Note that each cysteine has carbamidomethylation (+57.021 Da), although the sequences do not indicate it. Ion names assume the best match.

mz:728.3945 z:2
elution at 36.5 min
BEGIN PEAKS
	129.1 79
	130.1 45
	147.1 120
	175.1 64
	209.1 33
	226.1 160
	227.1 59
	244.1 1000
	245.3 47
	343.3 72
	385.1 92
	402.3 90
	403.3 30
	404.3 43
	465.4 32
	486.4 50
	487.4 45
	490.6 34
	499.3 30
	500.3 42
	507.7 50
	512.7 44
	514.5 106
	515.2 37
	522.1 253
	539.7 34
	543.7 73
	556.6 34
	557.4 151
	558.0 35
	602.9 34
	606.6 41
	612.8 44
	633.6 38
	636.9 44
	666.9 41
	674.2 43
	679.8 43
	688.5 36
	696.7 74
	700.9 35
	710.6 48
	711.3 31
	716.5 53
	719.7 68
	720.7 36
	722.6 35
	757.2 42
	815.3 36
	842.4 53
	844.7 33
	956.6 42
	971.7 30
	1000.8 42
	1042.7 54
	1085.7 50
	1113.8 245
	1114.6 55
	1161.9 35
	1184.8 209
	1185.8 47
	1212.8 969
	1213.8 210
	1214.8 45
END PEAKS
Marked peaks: y1-H2O at 129.1, y1 at 147.1, y2-H2O at 226.1, y2 at 244.1, y3 at 343.3, y10^2 at 514.5, b10^2 at 522.1, y6 at 556.6, a5 or b11^2 at 557.4, b9 at 971.7, b10 at 1042.7, b11 at 1113.8, b11+i at 1114.6, a12 at 1184.8, b12 at 1212.8, b12+i at 1213.8
Plausible peptides:
1. ITVDRDEAAAAVPK	confident, 99%
PTMs: none | Mass error: +1.1 ppm | Matched intensity: 63% | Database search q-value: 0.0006 | Protein match: 4-hydroxy-3-methylbut-2-en-1-yl diphosphate synthase (flavodoxin) (ispG, A0A2N9AUL0) | Precursor neutral mass: 1454.774 Da | Residues whose order the peaks leave open: I1-D4, R5-A8

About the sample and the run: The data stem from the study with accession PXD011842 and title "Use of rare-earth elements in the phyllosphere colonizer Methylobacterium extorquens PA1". Origin (species): Methylorubrum extorquens PA1. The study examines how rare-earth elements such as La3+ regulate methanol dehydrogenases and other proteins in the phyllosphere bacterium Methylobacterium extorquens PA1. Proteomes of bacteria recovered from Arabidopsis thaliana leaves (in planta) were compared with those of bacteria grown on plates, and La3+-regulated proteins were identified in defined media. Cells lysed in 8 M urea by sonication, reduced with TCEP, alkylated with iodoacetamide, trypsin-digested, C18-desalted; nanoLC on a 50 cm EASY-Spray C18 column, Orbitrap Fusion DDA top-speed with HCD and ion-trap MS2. Sample conditions: strain: PA1; material: bacterial cells. Enzymatic digestion was performed using trypsin. Instrument used: Orbitrap Fusion. Fragmentation used: HCD. Fragment tolerance: 0.5 m/z.